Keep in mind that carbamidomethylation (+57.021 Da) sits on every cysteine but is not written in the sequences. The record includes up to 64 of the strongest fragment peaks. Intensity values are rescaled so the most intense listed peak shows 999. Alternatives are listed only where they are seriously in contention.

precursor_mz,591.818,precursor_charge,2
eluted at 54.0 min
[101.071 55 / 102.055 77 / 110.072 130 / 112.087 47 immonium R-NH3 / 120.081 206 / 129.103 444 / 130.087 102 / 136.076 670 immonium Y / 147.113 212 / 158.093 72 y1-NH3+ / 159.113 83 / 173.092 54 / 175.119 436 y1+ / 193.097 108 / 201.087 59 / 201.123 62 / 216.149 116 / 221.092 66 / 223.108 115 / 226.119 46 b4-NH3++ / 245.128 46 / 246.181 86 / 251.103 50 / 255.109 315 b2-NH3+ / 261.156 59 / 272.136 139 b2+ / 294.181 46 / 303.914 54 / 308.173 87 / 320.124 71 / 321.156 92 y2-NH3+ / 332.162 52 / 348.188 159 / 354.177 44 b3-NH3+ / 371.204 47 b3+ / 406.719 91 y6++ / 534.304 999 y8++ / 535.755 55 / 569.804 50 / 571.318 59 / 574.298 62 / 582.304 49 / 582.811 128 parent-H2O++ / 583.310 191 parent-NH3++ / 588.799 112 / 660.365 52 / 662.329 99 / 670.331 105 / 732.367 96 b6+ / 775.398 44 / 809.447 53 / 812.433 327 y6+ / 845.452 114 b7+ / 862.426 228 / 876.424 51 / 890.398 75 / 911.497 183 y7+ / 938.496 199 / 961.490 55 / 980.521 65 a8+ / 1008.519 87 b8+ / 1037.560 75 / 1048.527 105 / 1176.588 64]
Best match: DRVPTYLYR
Conf.: 99%
Modified residues: none
Protein: Caspase-7 (Casp7, P97864)
Residues: 53-61
Protein's organism: Mus musculus
Probable second peptide in the scan: YSSVYGASVSDEDLKR, 3+, precursor 592.62. Ions: b2+ 251.10, y5+ 660.37, y6+ 775.40, y7+ 862.43, y8+ 961.49, y9+ 1048.53, y11+ 1176.59

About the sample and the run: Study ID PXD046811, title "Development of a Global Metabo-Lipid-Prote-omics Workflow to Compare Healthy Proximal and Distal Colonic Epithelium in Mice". The sample was taken from Mus musculus. Recorded for this sample: genotype: wild type; health: healthy. The proteins had been digested by trypsin. Spectra were acquired by HCD fragmentation; the instrument was Q Exactive HF-X.